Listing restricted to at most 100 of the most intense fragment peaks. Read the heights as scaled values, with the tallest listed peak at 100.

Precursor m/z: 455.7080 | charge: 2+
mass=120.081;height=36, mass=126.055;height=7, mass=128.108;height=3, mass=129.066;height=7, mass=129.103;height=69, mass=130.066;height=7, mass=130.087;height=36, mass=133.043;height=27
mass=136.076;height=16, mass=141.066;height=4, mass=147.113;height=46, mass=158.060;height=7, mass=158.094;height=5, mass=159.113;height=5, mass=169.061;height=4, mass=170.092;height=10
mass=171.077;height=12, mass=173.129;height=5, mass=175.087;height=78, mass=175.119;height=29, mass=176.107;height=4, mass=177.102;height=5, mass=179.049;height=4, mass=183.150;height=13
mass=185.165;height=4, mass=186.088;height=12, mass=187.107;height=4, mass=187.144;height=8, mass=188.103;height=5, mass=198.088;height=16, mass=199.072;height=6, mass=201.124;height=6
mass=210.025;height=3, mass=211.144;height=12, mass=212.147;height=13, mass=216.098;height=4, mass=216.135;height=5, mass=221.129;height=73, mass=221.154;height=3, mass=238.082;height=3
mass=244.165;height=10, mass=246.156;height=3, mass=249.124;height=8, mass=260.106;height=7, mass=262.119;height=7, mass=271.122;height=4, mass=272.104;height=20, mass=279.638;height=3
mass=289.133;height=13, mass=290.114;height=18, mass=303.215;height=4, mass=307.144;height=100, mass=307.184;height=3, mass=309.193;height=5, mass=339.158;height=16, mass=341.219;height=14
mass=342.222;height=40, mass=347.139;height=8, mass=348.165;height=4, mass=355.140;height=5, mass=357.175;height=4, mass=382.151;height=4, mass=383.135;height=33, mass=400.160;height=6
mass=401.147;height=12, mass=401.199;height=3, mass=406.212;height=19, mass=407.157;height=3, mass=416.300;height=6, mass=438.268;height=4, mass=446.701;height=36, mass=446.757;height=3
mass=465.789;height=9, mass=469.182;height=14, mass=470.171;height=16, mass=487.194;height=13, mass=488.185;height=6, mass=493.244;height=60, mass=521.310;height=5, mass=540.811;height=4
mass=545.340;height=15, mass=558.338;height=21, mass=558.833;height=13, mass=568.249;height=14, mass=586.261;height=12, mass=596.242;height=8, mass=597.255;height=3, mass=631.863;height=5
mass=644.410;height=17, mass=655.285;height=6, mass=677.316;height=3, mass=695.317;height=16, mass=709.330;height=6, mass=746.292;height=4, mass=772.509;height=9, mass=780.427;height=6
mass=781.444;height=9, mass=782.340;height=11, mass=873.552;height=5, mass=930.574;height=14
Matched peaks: {"147.113": "y1 +K", "307.144": "y2 +C(cam)", "406.212": "y3 +V", "493.244": "y4 +S", "695.317": "y5 +W(ox)", "348.165": "y5++", "216.098": "b2 +QS", "129.103": "y1-H2O", "130.087": "y1-NH3", "289.133": "y2-H2O", "290.114": "y2-NH3", "339.158": "y5-H2O++", "198.088": "b2-H2O", "199.072": "b2-NH3", "400.160": "b3-H2O", "401.147": "b3-NH3", "487.194": "b4-H2O", "586.261": "b5-H2O", "746.292": "b6-H2O", "188.103": "a2", "446.701": "parent-H2O++", "347.139": "internal SVC(cam)", "133.043": "Imm-C(cam)"}
Possible identities:
1. QSW(ox)SVC(cam)K - probable
PTMs: oxidation on W3 and carbamidomethylation on C6
Theoretical neutral mass: 909.4015 Da
Error: -0.0 ppm
Bond coverage: 5 of 6
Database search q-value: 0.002
From protein: Apolipoprotein B-100 (APOB, P04114)
Taxon: Homo sapiens
Stretches of unproven order: Q1-S2

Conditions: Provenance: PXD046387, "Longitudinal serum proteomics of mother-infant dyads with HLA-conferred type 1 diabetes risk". Species: Homo sapiens. Serum proteomes were profiled longitudinally in mother-infant dyads with HLA-conferred type 1 diabetes susceptibility, where infants were weaned to extensively hydrolyzed or regular infant formula. Maternal samples were taken in pregnancy, at delivery and postpartum, and infant samples from cord blood onward, to study feeding effects, dyad correlations and perinatal and age-related changes. Sample conditions: material: serum; clinical group: HLA-conferred type 1 diabetes risk; time: time of delivery. The digest was prepared with trypsin. Instrument: Q Exactive HF; fragmentation: HCD.